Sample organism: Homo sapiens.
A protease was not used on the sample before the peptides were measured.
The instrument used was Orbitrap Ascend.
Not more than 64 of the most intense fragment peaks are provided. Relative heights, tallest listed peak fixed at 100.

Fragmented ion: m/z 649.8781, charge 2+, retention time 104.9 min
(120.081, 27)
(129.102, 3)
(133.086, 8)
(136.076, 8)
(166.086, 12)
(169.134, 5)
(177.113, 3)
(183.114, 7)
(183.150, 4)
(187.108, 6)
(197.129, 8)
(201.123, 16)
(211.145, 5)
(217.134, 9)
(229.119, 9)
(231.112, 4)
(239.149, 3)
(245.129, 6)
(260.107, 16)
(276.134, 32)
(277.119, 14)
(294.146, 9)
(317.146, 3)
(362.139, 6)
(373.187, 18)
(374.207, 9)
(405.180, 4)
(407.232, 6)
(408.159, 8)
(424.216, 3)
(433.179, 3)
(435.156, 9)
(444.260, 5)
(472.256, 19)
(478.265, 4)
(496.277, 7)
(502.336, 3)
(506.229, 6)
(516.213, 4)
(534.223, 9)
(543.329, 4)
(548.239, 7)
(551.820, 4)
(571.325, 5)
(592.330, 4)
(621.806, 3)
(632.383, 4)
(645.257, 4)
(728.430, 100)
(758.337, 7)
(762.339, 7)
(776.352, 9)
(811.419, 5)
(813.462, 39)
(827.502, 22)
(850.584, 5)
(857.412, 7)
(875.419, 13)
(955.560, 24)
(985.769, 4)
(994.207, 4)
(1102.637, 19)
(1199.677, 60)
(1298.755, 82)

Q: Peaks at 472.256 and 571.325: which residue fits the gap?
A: Gap of 99.069 observed, consistent with residue mass 99.068 for valine (V).

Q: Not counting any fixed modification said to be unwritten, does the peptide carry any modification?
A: No modification to report.

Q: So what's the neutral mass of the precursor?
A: The m/z less the proton mass (1.00728), all multiplied by 2, is 1297.742 Da.

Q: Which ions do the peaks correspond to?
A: 120.081: imm(F), 169.134: a2, 197.129: b2, 373.187: internal PFQ, 444.260: a4, 472.256: b4, 502.336: y4, 543.329: a5, 551.820: y9^2+, 571.325: b5, 728.430: y6, 827.502: y7, 955.560: y8, 1102.637: y9, 1199.677: y10, 1298.755: precursor

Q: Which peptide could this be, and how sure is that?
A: VPFQVPEILRT, 0.99

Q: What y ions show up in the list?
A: y4, y6, y7, y8, y9 and y10.